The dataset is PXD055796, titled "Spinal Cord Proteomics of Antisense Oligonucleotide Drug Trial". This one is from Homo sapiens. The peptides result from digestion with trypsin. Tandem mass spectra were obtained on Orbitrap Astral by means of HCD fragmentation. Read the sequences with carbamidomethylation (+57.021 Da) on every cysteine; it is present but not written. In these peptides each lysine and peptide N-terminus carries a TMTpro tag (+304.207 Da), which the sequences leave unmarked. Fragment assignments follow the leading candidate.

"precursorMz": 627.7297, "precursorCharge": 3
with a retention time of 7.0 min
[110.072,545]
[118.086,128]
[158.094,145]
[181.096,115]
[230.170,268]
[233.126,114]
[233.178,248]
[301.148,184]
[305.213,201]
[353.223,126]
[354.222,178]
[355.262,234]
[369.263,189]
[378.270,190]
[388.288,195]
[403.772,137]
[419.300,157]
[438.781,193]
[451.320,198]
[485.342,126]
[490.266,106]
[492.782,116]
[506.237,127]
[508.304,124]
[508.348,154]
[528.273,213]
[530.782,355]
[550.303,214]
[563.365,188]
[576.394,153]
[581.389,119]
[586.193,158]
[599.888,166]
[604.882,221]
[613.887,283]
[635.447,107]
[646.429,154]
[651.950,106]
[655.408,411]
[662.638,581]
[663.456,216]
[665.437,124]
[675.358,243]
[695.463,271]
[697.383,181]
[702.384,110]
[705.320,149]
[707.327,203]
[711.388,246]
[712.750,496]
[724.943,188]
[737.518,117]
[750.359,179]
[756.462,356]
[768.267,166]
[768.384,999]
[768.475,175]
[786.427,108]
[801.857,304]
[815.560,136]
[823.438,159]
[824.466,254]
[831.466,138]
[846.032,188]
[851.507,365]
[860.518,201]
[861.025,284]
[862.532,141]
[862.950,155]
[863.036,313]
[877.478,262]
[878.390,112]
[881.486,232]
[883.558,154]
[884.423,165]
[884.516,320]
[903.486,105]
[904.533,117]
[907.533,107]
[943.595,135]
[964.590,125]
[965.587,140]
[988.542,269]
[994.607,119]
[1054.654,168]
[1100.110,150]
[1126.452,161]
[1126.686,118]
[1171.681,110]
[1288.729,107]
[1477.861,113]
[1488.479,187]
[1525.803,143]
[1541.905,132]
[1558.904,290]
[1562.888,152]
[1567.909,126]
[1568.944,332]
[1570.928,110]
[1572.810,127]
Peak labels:
  451.32 y1
  508.35 y2
  655.41 y3
  756.46 y4
  884.52 y5
  737.52 b1
  369.26 b1++
  563.37 b4++
  613.89 b5++
  604.88 b5-H2O++
  305.21 cleaved tag
Best candidate: KFIQTFGK [probable]
Molecular formula: C71[13C]21H148N14[15N]6O20 | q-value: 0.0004 | Taxon: Homo sapiens | Order not fixed by the main ion series: F2-I3